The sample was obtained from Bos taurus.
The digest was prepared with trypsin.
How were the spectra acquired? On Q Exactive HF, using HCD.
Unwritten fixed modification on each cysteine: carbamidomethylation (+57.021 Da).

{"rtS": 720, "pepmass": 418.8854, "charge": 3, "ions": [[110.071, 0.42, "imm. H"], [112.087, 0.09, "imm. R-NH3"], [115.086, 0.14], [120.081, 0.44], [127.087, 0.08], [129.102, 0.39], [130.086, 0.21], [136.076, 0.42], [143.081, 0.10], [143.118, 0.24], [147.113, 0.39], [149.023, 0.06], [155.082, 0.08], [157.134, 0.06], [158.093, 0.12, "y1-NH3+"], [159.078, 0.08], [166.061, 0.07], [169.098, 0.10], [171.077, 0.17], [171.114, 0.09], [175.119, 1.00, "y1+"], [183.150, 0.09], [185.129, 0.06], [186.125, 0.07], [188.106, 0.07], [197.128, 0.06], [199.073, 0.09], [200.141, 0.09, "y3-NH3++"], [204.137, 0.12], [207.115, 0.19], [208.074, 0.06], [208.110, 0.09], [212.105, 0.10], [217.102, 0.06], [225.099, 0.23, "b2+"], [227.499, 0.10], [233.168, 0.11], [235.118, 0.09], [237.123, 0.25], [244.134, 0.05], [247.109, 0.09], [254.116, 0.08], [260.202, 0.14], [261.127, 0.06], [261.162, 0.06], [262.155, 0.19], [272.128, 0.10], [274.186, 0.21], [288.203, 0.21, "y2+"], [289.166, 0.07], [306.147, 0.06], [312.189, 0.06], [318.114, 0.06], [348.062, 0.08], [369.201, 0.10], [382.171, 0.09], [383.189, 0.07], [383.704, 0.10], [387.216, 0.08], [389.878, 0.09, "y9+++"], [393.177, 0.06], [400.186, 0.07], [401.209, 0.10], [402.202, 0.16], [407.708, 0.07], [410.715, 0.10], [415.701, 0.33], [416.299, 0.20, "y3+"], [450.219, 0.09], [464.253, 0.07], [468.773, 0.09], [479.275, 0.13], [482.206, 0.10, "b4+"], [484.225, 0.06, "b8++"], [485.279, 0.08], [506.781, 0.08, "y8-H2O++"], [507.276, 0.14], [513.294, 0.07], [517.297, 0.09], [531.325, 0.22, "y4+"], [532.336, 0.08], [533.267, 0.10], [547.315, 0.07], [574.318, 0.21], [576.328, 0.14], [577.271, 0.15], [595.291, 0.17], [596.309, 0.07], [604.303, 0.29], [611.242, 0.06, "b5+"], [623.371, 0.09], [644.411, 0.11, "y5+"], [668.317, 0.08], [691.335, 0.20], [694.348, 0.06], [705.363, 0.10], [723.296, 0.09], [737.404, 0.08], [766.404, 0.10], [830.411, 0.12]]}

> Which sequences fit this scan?
SHQEELDKLR
Est. probability: 99%